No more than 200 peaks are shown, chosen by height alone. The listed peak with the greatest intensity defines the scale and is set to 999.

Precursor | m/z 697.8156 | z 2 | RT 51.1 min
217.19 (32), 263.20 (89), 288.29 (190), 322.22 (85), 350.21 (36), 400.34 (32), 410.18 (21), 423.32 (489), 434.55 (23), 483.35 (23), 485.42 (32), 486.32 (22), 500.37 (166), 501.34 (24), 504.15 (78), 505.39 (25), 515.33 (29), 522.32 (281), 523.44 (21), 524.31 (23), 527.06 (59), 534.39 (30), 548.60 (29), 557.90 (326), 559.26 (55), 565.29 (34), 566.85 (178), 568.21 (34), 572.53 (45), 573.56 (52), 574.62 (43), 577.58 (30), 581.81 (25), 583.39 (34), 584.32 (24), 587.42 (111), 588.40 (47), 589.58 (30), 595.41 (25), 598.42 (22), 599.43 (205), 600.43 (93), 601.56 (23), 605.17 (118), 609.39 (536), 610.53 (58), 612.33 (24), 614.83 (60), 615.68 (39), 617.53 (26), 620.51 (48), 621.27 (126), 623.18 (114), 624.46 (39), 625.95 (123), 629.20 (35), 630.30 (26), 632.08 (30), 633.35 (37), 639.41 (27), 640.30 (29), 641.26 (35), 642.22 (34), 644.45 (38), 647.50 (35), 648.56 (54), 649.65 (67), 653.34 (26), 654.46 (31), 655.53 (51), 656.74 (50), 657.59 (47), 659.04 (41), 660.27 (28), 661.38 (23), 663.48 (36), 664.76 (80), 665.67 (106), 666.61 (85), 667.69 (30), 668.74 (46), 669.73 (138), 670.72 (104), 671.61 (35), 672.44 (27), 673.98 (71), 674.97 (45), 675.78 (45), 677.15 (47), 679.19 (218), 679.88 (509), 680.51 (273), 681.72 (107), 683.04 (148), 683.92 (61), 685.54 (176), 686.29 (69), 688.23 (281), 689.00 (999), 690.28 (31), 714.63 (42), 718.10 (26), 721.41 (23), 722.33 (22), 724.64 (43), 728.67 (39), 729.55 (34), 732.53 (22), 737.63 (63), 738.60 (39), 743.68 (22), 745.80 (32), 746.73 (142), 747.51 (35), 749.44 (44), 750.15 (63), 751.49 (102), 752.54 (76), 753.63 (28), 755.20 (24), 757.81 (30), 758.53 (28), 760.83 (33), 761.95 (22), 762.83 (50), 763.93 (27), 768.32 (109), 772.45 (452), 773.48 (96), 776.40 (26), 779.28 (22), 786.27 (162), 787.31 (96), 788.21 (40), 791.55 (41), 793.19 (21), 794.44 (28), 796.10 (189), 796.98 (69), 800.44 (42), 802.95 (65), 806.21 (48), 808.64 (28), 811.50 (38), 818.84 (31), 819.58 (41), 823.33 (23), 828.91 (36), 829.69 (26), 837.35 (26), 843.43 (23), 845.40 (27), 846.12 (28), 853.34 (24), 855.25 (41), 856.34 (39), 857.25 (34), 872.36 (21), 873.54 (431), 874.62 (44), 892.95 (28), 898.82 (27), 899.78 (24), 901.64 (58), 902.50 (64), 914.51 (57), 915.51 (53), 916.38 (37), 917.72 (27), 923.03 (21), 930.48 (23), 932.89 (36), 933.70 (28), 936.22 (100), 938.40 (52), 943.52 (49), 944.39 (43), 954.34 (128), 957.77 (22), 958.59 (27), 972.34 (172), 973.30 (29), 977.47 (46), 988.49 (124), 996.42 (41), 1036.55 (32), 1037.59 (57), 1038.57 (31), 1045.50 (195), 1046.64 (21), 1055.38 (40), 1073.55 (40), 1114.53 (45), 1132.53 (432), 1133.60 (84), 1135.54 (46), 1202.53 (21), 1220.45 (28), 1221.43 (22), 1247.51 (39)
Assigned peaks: 423.32 y3 +TFR, 609.39 y5 +SV, 772.45 y6 +Y, 873.54 y7 +T, 988.49 y8 +D, 1045.50 y9 +G, 1132.53 y10 +S, 566.85 y10²⁺, 263.20 b2 +FD, 350.21 b3 +S, 623.18 b6 +GDT, 786.27 b7 +Y, 972.34 b9 +SV, 1073.55 b10 +T, 1114.53 y10-H2O, 557.90 y10-H2O²⁺, 605.17 b6-H2O, 768.32 b7-H2O, 954.34 b9-H2O, 1202.53 b11-H2O, 322.22 y2 or a3, 522.32 y4 or b5, 689.00 p-H2O²⁺, 610.53 y5+i, 773.48 y6+i, 787.31 b7+i, 874.62 y7+i, 973.30 b9+i, 1046.64 y9+i, 1133.60 y10+i
First choice: FDSGDTYSVTFR
Confidence in the match: 99%
Close rivals: none in contention
Modified residues: none; Elemental formula: C62H87N15O22; Monoisotopic mass: 1393.6150 Da; Precursor error: +1.2 ppm; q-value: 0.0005; Precursor neutral mass: 1393.617 Da

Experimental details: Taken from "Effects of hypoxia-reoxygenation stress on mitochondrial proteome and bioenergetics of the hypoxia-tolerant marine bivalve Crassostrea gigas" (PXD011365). Species: Magallana gigas. Sample details: material: gill mitochondria. Digested with trypsin. The spectra were recorded with CID fragmentation. Fragment masses are of low resolution, good to about 0.5 m/z.